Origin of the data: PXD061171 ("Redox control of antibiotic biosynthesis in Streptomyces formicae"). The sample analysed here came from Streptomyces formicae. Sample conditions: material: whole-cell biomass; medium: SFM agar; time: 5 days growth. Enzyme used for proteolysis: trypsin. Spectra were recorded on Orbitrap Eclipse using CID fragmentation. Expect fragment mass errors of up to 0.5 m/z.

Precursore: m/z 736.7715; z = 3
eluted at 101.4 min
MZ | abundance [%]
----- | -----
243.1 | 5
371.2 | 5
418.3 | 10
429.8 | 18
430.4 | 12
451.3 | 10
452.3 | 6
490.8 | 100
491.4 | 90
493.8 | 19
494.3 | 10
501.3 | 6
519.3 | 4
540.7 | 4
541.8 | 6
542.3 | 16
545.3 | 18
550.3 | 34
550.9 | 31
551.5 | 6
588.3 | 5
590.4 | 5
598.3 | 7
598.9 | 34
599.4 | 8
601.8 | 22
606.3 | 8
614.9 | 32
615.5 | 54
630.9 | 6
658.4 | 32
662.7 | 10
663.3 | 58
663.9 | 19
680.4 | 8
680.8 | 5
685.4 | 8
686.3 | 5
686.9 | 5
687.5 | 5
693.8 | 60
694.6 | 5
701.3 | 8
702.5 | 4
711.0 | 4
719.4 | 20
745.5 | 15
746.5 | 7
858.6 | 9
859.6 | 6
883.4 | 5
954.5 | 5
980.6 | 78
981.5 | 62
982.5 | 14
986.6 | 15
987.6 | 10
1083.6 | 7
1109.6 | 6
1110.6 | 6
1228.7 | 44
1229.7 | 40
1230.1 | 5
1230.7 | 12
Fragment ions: 588.3 -> y(6); 685.4 -> y(7); 883.4 -> y(9); 980.6 -> y(10); 490.8 -> y(10)++; 1109.6 -> y(11); 418.3 -> b(1); 745.5 -> b(4); 858.6 -> b(5); 429.8 -> b(5)++; 986.6 -> b(6); 493.8 -> b(6)++; 1228.7 -> b(8); 663.3 -> b(9)++; 686.3 -> y(7) 13C; 746.5 -> b(4) 13C; 859.6 -> b(5) 13C; 981.5 -> y(10) 13C; 987.6 -> b(6) 13C; 1229.7 -> b(8) 13C
Possible peptides:
1) (+304.21)-LLDVLQLEPPTPGAITAR 99%
Calculated monoisotopic mass: 2207.2850 Da | Share of listed intensity explained: 44% | Bond coverage: 9 of 17 | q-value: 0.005 | Protein: FtsK/SpoIIIE family protein, putative EssC component of Type VII secretion system (KY5_4642c, A0A291QD03) | Residues: 715-732 | Observed mass: 2207.293 Da